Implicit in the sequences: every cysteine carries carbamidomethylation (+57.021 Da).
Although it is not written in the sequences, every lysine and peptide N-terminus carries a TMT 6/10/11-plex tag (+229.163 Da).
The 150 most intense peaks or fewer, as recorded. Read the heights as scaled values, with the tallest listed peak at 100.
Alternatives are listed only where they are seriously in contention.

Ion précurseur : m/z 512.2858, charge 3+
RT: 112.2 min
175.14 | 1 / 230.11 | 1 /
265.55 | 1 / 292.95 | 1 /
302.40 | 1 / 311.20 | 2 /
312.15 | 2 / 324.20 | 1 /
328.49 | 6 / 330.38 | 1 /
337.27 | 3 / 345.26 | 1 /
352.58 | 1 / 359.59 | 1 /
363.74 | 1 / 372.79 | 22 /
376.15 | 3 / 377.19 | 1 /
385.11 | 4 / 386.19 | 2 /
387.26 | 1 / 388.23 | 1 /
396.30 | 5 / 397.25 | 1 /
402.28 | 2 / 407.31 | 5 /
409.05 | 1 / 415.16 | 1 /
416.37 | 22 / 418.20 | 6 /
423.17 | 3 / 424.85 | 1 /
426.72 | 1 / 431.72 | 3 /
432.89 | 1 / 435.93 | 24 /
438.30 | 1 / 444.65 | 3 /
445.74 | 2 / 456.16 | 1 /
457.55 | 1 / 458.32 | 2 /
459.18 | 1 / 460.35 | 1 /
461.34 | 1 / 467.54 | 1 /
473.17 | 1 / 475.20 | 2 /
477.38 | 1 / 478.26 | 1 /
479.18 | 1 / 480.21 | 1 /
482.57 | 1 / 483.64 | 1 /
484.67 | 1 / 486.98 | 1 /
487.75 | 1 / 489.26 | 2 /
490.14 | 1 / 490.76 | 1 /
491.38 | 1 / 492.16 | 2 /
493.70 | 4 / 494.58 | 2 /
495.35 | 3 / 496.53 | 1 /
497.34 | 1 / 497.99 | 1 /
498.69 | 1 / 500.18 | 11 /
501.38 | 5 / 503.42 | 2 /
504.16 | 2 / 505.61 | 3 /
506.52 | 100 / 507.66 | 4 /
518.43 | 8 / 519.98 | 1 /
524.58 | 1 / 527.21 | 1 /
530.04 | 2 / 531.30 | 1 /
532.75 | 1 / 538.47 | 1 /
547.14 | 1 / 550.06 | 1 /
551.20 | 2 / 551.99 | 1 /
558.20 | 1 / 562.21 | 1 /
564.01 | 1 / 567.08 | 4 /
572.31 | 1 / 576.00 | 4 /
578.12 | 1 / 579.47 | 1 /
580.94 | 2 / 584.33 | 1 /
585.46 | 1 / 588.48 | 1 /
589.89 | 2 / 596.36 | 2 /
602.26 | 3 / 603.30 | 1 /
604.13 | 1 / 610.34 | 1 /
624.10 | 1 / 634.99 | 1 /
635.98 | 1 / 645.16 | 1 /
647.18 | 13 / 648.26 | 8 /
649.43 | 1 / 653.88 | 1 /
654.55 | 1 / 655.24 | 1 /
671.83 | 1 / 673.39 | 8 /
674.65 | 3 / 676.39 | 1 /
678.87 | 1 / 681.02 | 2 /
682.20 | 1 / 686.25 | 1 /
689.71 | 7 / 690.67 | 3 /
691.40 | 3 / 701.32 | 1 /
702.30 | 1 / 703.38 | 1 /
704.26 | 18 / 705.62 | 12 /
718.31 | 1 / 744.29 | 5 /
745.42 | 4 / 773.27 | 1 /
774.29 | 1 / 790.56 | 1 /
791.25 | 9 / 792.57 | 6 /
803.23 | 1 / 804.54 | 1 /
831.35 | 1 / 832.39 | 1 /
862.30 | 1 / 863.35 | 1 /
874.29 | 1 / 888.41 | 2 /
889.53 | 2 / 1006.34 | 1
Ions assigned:
372.79 → b_6²⁺
385.11 → y_3
396.30 → y_7²⁺
416.37 → b_7²⁺
431.72 → y_8²⁺
435.93 → b_8-H2O²⁺
444.65 → b_8²⁺
500.18 → y_4
506.52 → p-H2O³⁺
518.43 → b_9²⁺
602.26 → b_4
603.30 → b_4 13C
647.18 → y_5
673.39 → b_5
704.26 → y_6
744.29 → b_6
791.25 → y_7
Leading candidate: GTITAASGFDPLR
Estimated confidence: very high
Modified residues: only the fixed ones | Formula: C65[13C]4H112N17[15N]O21 | Monoisotopic mass: 1533.8354 Da | Error: +0.1 ppm | Explained intensity: 58% | Bonds covered: 7 of 12 | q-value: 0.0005 | Protein match: Annexin A11 (Anxa11, P97384) | Location: 190-202 | Protein's organism: Mus musculus | Order taken from the database: G1-T4, P11-R13

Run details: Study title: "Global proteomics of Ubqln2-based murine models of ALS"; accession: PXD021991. The study's record names Homo sapiens and Mus musculus. The sample: material: hippocampus; tmt channels: Ubqln2 knockout and wild type littermates mixed; method: TMT10-plex SPS-MS3, Orbitrap Fusion; fraction: 7. Peptides were produced with trypsin as the protease. Ion dissociation was performed by CID. Low-resolution MS/MS; allow 0.5 m/z on fragment masses.